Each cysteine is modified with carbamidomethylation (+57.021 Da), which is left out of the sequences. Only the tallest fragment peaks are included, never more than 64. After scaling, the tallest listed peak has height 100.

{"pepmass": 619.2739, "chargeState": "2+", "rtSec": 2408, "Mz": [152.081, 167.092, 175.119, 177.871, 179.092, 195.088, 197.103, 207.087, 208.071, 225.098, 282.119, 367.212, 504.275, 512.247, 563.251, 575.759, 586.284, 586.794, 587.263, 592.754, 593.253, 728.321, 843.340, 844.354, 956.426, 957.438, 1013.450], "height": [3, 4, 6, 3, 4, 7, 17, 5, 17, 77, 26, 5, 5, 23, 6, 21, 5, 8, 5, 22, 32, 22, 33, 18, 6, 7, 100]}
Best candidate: SHGIDTDSSYR
Probability correct: 99%
Modifications: none
Formula: C50H76N16O21
Error: -3.1 ppm
Intensity explained: 73%
Protein: Phenylalanine--tRNA ligase beta subunit (pheT, Q6MMJ1)
Location: 354-364
Measured neutral mass: 1236.533 Da
Stretches of unproven order: T6-D7, S8-Y10
Peak identities: [(1013.45, "y9"), (225.10, "b2"), (843.34, "y7"), (282.12, "b3"), (512.25, "y4"), (728.32, "y6"), (575.76, "y10^2"), (197.10, "a2"), (195.09, "internal-HG"), (957.44, "y8 M+1"), (956.43, "y8"), (175.12, "y1"), (207.09, "b2-H2O"), (167.09, "internal-HG-CO")]

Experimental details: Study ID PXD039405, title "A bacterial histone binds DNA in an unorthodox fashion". Recorded for this sample: organism: Bdellovibrio bacteriovorus; material: cells; extract: whole cell extract; method: Q Exactive, HCD, 120 min gradient. Digestion was done with trypsin. Tandem mass spectra were obtained by HCD.